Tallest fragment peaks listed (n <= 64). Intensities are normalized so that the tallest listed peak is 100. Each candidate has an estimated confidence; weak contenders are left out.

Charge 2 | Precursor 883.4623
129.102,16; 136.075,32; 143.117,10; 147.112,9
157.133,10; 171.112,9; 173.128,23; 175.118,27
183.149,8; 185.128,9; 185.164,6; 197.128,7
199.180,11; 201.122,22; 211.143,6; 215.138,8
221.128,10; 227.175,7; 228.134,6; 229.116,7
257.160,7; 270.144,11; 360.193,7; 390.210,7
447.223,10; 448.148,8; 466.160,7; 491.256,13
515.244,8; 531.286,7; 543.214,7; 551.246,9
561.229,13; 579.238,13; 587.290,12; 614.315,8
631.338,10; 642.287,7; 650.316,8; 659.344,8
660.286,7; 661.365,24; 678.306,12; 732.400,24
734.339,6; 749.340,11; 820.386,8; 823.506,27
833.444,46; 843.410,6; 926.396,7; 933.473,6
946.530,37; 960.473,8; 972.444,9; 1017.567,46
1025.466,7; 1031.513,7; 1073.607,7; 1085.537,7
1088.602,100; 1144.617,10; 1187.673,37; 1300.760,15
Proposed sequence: SSGSM(ox)LVAALTAGLTASGR
Conf.: 99%
PTMs: oxidation on M5
Monoisotopic mass: 1764.9040 Da
Error: +3.4 ppm
Share of listed intensity explained: 61%
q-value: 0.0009
Residues whose order the peaks leave open: S1-M5, G13-L14, A16-G18
Fragment annotation: 143.117 [int. VA-CO]; 157.133 [int. AL-CO]; 171.112 [int. VA]; 175.118 [y1]; 185.128 [int. AL]; 197.128 [int. LT-H2O]; 215.138 [int. LT]; 360.193 [int. M(ox)LV]; 390.210 [y4]; 448.148 [b5-H2O]; 466.160 [b5]; 491.256 [y5]; 515.244 [b6-CH4SO]; 551.246 [a6]; 561.229 [b6-H2O]; 579.238 [b6]; 614.315 [b7-CH4SO]; 650.316 [a7]; 661.365 [y7]; 678.306 [b7]; 732.400 [y8]; 749.340 [b8]; 820.386 [b9]; 833.444 [y9]; 933.473 [b10]; 946.530 [y10]; 1017.567 [y11]; 1088.602 [y12]; 1187.673 [y13]; 1300.760 [y14]

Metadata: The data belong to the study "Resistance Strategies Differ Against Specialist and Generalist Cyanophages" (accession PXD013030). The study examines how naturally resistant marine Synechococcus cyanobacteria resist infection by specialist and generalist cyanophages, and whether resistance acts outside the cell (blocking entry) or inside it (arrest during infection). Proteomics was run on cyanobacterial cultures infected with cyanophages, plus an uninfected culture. The sample: organism: Synechococcus; treatment: cyanophage infection. Peptides were produced with trypsin as the protease. Instrument: Q Exactive, HCD.